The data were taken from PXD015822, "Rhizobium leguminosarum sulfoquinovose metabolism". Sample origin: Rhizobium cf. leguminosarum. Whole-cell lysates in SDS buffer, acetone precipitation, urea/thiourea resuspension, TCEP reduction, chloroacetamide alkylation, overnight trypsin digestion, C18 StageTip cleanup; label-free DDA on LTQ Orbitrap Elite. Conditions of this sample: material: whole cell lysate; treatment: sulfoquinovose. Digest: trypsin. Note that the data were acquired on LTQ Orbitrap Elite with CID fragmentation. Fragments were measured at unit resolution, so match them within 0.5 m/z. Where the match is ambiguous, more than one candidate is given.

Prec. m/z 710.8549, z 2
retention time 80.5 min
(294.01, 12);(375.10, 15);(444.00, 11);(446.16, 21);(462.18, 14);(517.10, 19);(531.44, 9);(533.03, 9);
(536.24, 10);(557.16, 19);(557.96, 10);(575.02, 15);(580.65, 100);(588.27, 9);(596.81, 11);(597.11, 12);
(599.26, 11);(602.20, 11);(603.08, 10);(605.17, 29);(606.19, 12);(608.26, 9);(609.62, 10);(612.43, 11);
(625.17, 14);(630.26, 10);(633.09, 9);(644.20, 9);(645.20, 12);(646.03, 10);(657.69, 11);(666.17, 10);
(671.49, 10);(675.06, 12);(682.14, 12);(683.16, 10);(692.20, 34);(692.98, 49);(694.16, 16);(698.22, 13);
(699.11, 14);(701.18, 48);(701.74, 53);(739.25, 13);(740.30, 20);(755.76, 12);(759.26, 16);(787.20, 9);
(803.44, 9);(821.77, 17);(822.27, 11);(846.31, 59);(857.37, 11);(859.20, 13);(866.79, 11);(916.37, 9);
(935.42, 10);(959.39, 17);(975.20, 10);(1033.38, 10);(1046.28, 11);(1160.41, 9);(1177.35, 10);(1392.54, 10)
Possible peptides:
* MDNTISELAASIR [0.99]
PTMs: none
Molecular formula: C58H101N17O22S
Calculated mass: 1419.7028 Da
Precursor error: -5.3 ppm
Observed mass: 1419.695 Da
Stretches of unproven order: M1-T4, S11-R13
Annotated peaks:
(294.01, 12) "unknown";(375.10, 15) "y(3)";(444.00, 11) "b(4)-H2O";(446.16, 21) "y(4)";(462.18, 14) "unknown";(517.10, 19) "y(5)";(531.44, 9) "unknown";(533.03, 9) "unknown";
(536.24, 10) "unknown";(557.16, 19) "b(5)-H2O";(557.96, 10) "unknown";(575.02, 15) "b(5)";(580.65, 100) "unknown";(588.27, 9) "unknown";(596.81, 11) "unknown";(597.11, 12) "unknown";
(599.26, 11) "unknown";(602.20, 11) "unknown";(603.08, 10) "unknown";(605.17, 29) "unknown";(606.19, 12) "unknown";(608.26, 9) "unknown";(609.62, 10) "unknown";(612.43, 11) "unknown";
(625.17, 14) "unknown";(630.26, 10) "y(6)";(633.09, 9) "unknown";(644.20, 9) "b(6)-H2O";(645.20, 12) "y(12) 2+ or b(6)-NH3";(646.03, 10) "unknown";(657.69, 11) "unknown";(666.17, 10) "unknown";
(671.49, 10) "unknown";(675.06, 12) "unknown";(682.14, 12) "unknown";(683.16, 10) "unknown";(692.20, 34) "unknown";(692.98, 49) "unknown";(694.16, 16) "unknown";(698.22, 13) "unknown";
(699.11, 14) "unknown";(701.18, 48) "unknown";(701.74, 53) "precursor-H2O 2+";(739.25, 13) "unknown";(740.30, 20) "unknown";(755.76, 12) "unknown";(759.26, 16) "y(7)";(787.20, 9) "unknown";
(803.44, 9) "unknown";(821.77, 17) "unknown";(822.27, 11) "unknown";(846.31, 59) "y(8)";(857.37, 11) "unknown";(859.20, 13) "unknown";(866.79, 11) "unknown";(916.37, 9) "unknown";
(935.42, 10) "unknown";(959.39, 17) "y(9)";(975.20, 10) "b(9)";(1033.38, 10) "unknown";(1046.28, 11) "b(10)";(1160.41, 9) "unknown";(1177.35, 10) "unknown";(1392.54, 10) "unknown"